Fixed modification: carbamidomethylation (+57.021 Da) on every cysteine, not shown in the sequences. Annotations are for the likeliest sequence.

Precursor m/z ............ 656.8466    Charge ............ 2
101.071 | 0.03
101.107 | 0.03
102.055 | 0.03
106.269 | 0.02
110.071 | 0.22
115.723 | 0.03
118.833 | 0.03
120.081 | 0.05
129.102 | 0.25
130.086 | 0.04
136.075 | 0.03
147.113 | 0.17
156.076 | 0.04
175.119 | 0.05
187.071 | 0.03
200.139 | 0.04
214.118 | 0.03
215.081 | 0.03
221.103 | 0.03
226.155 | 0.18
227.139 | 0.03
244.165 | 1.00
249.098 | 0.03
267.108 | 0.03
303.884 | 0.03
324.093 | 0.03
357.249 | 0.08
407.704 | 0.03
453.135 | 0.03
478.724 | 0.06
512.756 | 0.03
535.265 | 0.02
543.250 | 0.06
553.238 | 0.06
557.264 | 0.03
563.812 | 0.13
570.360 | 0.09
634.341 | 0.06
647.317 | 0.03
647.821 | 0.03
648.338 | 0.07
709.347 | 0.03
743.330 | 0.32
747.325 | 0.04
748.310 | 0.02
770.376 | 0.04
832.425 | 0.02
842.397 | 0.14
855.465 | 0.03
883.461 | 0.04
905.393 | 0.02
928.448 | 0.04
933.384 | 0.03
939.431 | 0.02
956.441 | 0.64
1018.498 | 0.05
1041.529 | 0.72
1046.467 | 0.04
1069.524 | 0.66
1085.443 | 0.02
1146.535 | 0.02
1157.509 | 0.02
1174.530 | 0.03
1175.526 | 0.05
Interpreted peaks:
ion	m/z
immonium K	101.107
immonium E	102.055
y(1)-H2O	129.102
y(1)-NH3	130.086
y(1)	147.113
b(2)	187.071
internal VN	214.118
y(2)-H2O	226.155
y(2)-NH3	227.139
y(2)	244.165
y(3)	357.249
b(9)++	478.724
b(10)++	535.265
y(10)++	563.812
y(5)	570.360
precursor-NH3++	648.338
b(7)	743.330
b(8)	842.397
a(9)	928.448
b(9)	956.441
a(10)	1041.529
b(10)	1069.524
Putative peptide: GEGREVDVNLPK
Assignment confidence: 0.99
Chemical formula: C55H93N17O20; Error: +0.3 ppm; Bond coverage: 6 of 11; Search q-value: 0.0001; Species: Homo sapiens; Stretches of unproven order: G1-E2, G3-D7

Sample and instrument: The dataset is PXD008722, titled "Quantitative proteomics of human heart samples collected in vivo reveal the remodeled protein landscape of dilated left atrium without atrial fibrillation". Sample source (organism): Homo sapiens. Experimental condition: material: right atrium biopsy; clinical group: mitral valve regurgitation; fraction: 4. Protease: trypsin. Data were collected with HCD fragmentation on Q Exactive.